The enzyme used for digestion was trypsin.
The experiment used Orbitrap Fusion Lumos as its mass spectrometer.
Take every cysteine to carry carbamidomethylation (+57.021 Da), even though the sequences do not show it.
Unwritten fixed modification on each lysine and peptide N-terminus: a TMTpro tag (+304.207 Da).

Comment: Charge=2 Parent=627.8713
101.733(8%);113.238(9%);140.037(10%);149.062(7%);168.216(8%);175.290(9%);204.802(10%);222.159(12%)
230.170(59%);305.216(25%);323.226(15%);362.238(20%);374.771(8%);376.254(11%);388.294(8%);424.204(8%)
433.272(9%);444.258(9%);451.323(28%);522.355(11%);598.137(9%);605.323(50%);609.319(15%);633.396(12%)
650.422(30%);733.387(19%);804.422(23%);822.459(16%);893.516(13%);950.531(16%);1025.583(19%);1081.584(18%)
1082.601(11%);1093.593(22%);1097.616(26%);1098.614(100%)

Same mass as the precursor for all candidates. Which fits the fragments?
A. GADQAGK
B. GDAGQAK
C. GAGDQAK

It is C, GAGDQAK.

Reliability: confident, 98%
Fragment matches: y1+ 451.323 | y2+ 522.355 | y3+ 650.422 | y5+ 822.459 | y6+ 893.516 | b1+ 362.238 | b2+ 433.272 | b4+ 605.323 | b5+ 733.387 | b6+ 804.422 | y3-NH3+ 633.396 | cleaved tag 305.216